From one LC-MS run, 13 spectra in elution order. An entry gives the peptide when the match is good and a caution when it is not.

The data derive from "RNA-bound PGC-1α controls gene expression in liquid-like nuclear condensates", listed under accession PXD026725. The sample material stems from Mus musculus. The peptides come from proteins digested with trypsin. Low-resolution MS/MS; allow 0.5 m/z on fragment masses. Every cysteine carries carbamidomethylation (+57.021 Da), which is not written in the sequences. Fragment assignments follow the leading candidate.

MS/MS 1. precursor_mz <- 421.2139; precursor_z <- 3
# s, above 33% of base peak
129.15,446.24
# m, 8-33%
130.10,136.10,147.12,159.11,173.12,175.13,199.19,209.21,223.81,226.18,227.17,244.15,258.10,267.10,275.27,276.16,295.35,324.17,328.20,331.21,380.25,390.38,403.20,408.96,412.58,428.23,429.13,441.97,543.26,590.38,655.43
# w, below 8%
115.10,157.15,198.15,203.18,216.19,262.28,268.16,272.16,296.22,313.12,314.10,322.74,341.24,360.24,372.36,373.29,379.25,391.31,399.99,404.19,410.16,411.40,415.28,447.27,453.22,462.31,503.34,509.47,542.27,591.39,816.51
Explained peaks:
y1-H2O: 129.15
y1: 147.12
a2: 175.13
b2: 203.18
b4 2+: 223.81
b5 2+: 272.16
y2: 275.27
b3: 331.21
y6 2+: 360.24
b7 2+: 380.25
y3: 390.38
y3 iso1: 391.31
y7 2+: 408.96
b4: 446.24
b4 iso1: 447.27
y4: 503.34
b5: 543.26
y5: 590.38
y5 iso1: 591.39
y7: 816.51
Suggested sequence: DSKDPESLDKK
ID confidence: near certain
Elemental formula: C52H88N14O22; Precursor error: +0.1 ppm; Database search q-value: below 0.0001; From protein: Microtubule-associated protein (Map4, A0A0G2JFH2); Order not shown by the fragments: D1-S2

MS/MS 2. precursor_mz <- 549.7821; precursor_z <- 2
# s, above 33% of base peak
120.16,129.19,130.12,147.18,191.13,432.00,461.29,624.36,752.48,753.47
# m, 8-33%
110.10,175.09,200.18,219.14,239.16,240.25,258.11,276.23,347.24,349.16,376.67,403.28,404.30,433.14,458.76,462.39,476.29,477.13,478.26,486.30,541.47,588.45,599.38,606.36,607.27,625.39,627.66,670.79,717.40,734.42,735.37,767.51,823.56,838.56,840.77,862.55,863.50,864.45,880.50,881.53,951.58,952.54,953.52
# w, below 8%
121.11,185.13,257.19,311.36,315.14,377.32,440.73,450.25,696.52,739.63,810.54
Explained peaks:
y1-H2O: 129.19
y1: 147.18
a2: 191.13
b2: 219.14
y2: 276.23
b3 or y3: 347.24
y4: 404.30
y8 2+: 440.73
y5: 461.29
y5 iso1: 462.39
y9 2+: 476.29
y6-H2O: 606.36
y6: 624.36
y6 iso1: 625.39
b7-H2O or y7-H2O: 734.42
y7: 752.48
y7 iso1: 753.47
b8: 823.56
y8-H2O: 862.55
y8-NH3: 863.50
y8-NH3 iso1: 864.45
y8: 880.50
y8 iso1: 881.53
y9: 951.58
Suggested sequence: FAQKYGGAEK
ID confidence: near certain
Elemental formula: C50H75N13O15; Precursor error: -0.8 ppm; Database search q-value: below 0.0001; Order not shown by the fragments: G7-A8

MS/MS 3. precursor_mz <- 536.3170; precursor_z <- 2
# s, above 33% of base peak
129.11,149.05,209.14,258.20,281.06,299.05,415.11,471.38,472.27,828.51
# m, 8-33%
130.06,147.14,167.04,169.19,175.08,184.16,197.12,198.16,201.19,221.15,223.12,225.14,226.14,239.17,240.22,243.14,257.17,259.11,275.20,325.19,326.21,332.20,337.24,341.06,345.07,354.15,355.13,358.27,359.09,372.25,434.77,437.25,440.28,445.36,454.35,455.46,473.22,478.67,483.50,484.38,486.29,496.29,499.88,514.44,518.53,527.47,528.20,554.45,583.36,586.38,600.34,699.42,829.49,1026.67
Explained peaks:
y1: 175.08
b2-H2O: 225.14
b2-NH3: 226.14
b2: 243.14
y8 2+: 415.11
y4-H2O: 454.35
prec-H2O 2+: 527.47
y5-NH3 or b6-NH3: 583.36
b6 or y5: 600.34
y8: 829.49
Suggested sequence: KNAASQLAIR
ID confidence: likely
Next best: NQEVKLALR with an M+1 precursor, long shot
More than one peptide fits the precursor and some of the fragments.

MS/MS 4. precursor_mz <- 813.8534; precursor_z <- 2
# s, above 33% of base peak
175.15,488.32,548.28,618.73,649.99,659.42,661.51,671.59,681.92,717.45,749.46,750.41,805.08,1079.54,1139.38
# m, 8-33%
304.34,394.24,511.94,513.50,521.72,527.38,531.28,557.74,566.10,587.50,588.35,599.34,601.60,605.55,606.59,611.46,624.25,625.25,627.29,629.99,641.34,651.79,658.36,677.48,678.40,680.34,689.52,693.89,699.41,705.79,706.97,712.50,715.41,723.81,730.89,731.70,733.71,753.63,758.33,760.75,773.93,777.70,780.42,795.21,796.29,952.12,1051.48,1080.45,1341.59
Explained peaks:
y1: 175.15
y2: 304.34
b4: 488.32
y4: 548.28
y13 2+: 671.59
y5: 677.48
b7: 689.52
y14 2+: 749.46
b8-H2O: 758.33
prec-H2O 2+: 805.08
b11: 1079.54
b11 iso1: 1080.45
y11: 1139.38
y13: 1341.59
Suggested sequence: ERSDSGGSSSEPFER
ID confidence: near certain
Elemental formula: C64H99N21O29; Precursor error: +0.3 ppm; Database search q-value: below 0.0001; From protein: Protein PRRC2A (Prrc2a, Q7TSC1); Order not shown by the fragments: S3-D4, S5-G7, P12-F13

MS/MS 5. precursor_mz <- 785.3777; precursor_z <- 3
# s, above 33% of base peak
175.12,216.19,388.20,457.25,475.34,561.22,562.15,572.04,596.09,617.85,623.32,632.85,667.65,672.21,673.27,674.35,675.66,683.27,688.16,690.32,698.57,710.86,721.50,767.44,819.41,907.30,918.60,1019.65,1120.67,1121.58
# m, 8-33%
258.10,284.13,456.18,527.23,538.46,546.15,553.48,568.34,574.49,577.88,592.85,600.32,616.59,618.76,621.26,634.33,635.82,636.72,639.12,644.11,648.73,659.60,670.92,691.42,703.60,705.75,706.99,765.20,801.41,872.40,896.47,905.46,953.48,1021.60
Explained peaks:
b2: 216.19
y4: 388.20
y5: 475.34
y11 2+ or b10 2+: 561.22
y6: 562.15
y19 3+: 670.92
y7: 690.32
y7 iso1: 691.42
y8: 819.41
b8: 905.46
y9: 918.60
y10: 1019.65
y11: 1120.67
b10: 1121.58
Suggested sequence: SKEDSKTETDITTVEQSSPSGK
ID confidence: near certain
Elemental formula: C95H160N26O43; Precursor error: -0.8 ppm; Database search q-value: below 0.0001; From protein: Biorientation of chromosomes in cell division protein 1-like 1 (Bod1l, E9Q6J5); Order not shown by the fragments: S1-K2, D4-E8, T9-D10, P19-K22

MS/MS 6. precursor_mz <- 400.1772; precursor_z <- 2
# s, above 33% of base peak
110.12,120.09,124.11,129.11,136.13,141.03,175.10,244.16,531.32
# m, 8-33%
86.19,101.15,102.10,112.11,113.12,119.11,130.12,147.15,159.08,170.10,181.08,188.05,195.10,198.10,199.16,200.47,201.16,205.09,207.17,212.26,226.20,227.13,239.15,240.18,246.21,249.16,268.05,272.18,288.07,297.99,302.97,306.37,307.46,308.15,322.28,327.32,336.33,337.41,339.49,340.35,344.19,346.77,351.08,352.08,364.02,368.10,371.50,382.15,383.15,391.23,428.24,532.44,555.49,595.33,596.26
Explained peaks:
immonium F: 120.09
y1-H2O: 129.11
y1: 147.15
b2: 205.09
y2-H2O: 226.20
y2: 244.16
y5: 595.33
Suggested sequence: GM(+15.99)GFM(+15.99)PK
ID confidence: very likely
Elemental formula: C34H54N8O10S2; Precursor error: -0.7 ppm; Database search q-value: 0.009; From protein: Coronin-6 (Coro6, Q920M5); Order not shown by the fragments: G1-M2, G3-M5

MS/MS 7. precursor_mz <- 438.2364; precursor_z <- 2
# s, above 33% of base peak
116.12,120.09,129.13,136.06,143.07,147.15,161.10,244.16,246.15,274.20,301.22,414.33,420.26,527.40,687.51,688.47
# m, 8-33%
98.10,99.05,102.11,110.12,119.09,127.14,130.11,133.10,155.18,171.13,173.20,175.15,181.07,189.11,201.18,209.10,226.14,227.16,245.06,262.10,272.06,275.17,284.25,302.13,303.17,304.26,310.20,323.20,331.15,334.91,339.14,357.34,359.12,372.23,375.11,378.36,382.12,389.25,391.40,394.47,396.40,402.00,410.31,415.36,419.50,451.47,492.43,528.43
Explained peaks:
y1-H2O: 129.13
y1: 147.15
a2: 161.10
b2-H2O: 171.13
b2: 189.11
y2-H2O: 226.14
y2: 244.16
y3: 301.22
b3-H2O: 331.15
y4: 414.33
y4 iso1: 415.36
y5: 527.40
y5 iso1: 528.43
y6: 687.51
y6 iso1: 688.47
Suggested sequence: STCILGPK
ID confidence: near certain
Elemental formula: C37H66N10O12S; Precursor error: +0.0 ppm; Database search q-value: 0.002; From protein: Coiled-coil domain-containing protein 9B (Ccdc9b, A3KGF9); Order not shown by the fragments: S1-T2

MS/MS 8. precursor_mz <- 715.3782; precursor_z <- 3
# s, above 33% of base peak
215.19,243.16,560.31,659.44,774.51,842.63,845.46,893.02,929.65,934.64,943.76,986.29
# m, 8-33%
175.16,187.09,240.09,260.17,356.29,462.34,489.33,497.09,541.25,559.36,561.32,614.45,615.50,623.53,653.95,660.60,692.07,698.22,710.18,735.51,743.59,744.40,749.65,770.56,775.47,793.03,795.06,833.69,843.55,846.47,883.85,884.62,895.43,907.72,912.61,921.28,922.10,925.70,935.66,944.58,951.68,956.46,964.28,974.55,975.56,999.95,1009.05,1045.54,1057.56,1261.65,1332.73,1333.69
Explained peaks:
y1: 175.16
a2: 215.19
b2: 243.16
b3: 356.29
y4: 489.33
y5: 560.31
y5 iso1: 561.32
y6: 659.44
y6 iso1: 660.60
b14 2+: 743.59
y7: 774.51
y7 iso1: 775.47
b15 2+: 793.03
y15 2+: 795.06
y8: 845.46
y8 iso1: 846.47
y17 2+: 895.43
y18 2+: 951.68
y9-H2O: 956.46
y9: 974.55
y9 iso1: 975.56
y10: 1045.54
y12: 1261.65
y13: 1332.73
y13 iso1: 1333.69
Suggested sequence: LELAEKKATDAEADVASLNR
ID confidence: near certain
Elemental formula: C90H154N26O34; Precursor error: +0.3 ppm; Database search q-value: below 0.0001; From protein: Tropomyosin alpha-1 chain (Tpm1, P58771); Order not shown by the fragments: L1-E2, A4-E5, T9-D10, S17-N19

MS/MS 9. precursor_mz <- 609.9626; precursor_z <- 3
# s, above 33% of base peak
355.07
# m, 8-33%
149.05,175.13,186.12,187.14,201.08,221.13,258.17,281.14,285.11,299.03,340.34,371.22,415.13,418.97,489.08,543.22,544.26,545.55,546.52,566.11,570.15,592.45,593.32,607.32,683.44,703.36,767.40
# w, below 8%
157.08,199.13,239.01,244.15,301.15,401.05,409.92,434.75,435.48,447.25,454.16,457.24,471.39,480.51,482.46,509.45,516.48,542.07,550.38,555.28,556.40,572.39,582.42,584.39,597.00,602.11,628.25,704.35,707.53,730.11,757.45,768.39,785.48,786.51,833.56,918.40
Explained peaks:
b2: 157.08
y1: 175.13
a3: 244.15
a4: 301.15
b5: 457.24
y4: 550.38
y5: 607.32
b7: 683.44
y6: 767.40
y6 iso1: 768.39
Suggested sequence: VGDGKILYSQCGDLM(+15.99)R
ID confidence: very likely
Elemental formula: C76H126N22O26S2; Precursor error: +0.3 ppm; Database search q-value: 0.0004; From protein: Myosin light chain 6B (Myl6b, Q8CI43); Order not shown by the fragments: V1-G2, D3-K5, Y8-Q10, D13-M15

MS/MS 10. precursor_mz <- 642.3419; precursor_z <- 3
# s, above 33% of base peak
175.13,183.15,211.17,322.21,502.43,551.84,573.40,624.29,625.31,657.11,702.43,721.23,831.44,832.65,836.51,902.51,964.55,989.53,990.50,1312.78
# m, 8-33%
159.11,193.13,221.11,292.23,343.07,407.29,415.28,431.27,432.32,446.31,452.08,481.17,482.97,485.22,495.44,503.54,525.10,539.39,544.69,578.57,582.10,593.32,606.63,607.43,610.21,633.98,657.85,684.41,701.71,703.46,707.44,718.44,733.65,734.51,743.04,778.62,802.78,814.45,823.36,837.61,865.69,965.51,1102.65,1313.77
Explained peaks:
b2: 159.11
y1: 175.13
b3: 322.21
y3: 431.27
y8 2+: 452.08
y13 3+: 481.17
b4: 485.22
y9 2+: 495.44
y4: 502.43
y10 2+: 551.84
y5: 573.40
y12 2+: 657.11
y6-H2O: 684.41
y6: 702.43
y6 iso1: 703.46
y13 2+: 721.23
y14 2+: 802.78
y7-NH3: 814.45
b7: 823.36
y7: 831.44
y8: 902.51
y9: 989.53
y9 iso1: 990.50
y10: 1102.65
y12: 1312.78
y12 iso1: 1313.77
Suggested sequence: SAYYKPLLSAEEAAKQR
ID confidence: near certain
Elemental formula: C86H137N23O27; Precursor error: -0.8 ppm; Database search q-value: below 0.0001; From protein: Staphylococcal nuclease domain-containing protein 1 (Snd1, Q78PY7); Order not shown by the fragments: S1-A2, P6-L7, K15-Q16

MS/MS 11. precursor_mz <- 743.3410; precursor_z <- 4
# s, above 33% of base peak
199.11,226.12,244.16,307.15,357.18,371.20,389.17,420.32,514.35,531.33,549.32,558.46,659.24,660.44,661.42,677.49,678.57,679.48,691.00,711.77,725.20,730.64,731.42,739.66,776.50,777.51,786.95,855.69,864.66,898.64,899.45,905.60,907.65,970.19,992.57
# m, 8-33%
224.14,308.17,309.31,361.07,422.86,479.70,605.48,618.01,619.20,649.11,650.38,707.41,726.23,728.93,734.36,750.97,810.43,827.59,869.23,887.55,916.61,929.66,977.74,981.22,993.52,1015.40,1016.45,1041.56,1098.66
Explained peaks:
b2: 244.16
y2: 307.15
y3: 420.32
y4: 549.32
y5: 677.49
y12 2+: 691.00
b12 2+: 739.66
y6: 776.50
y6 iso1: 777.51
y7-H2O: 887.55
y7: 905.60
b16 2+: 916.61
b17-H2O 2+: 981.22
y8: 992.57
y8 iso1: 993.52
Suggested sequence: ENYLSEHCPPLHIPGSM(+15.99)SEVQELCK
ID confidence: near certain
Elemental formula: C126H196N34O43S3; Precursor error: -0.3 ppm; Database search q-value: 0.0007; From protein: Troponin I, fast skeletal muscle (Tnni2, P13412); Order not shown by the fragments: E1-N2, Y3-H12, P14-S16, C24-K25

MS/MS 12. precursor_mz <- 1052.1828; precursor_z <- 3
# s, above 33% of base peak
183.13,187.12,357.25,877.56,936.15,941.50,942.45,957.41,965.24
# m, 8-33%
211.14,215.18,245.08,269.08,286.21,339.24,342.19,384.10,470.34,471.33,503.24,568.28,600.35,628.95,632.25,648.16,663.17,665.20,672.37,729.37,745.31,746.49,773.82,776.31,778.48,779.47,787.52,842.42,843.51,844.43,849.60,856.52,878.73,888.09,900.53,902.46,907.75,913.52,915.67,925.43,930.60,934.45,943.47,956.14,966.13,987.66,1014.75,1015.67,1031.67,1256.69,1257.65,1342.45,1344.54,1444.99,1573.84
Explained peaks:
a2: 187.12
b2: 215.18
b3: 286.21
y3-H2O: 339.24
y3: 357.25
y4: 470.34
y11 2+: 628.95
y6: 672.37
y14 2+: 773.82
y16 2+: 888.09
y8: 902.46
y17-H2O 2+: 907.75
y18-H2O 2+: 956.14
y26 3+: 957.41
y18 2+: 965.24
y9: 1031.67
y11: 1256.69
y13: 1444.99
Suggested sequence: DVAPPM(+15.99)EEEIVPGNDTTSPKETETTLPIK
ID confidence: very likely
Elemental formula: C135H220N32O52S; Precursor error: -0.3 ppm; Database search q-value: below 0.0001; From protein: Microtubule-associated protein 4 (Map4, P27546); Order not shown by the fragments: D1-V2, P4-V11, P12-G13, N14-D15, T17-S18, P19-K20, T22-E23, P27-K29

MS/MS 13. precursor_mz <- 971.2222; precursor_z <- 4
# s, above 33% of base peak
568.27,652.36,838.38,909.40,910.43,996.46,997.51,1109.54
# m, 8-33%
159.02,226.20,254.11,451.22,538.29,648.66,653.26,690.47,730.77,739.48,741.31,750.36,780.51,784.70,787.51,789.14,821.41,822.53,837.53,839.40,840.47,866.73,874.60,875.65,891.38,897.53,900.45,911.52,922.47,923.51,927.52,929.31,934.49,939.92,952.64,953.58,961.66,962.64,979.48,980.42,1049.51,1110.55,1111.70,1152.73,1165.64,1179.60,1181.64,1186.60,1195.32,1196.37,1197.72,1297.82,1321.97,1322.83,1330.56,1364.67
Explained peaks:
immonium W: 159.02
y4 2+: 226.20
y4: 451.22
y5: 538.29
y6: 652.36
y6 iso1: 653.26
b13 2+: 739.48
b14 2+: 789.14
y7-NH3: 821.41
y7: 838.38
y7 iso1: 839.40
y8-H2O: 891.38
y8: 909.40
y8 iso1: 910.43
b8: 934.49
y9: 996.46
y9 iso1: 997.51
b9: 1049.51
y10: 1109.54
y10 iso1: 1110.55
b10-NH3: 1179.60
b23 2+: 1195.32
b26 2+: 1330.56
b12: 1364.67
Suggested sequence: GKNTFQEEDFPALVSSAPKPSSAPSSLISAWNSGCSK
ID confidence: very likely
Elemental formula: C169H261N45O58S; Precursor error: +0.5 ppm; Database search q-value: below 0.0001; From protein: E3 ubiquitin-protein ligase ZNF598 (Znf598, Q80YR4); Order not shown by the fragments: G1-E8, F10-A12, S15-A23, P24-S26, G34-K37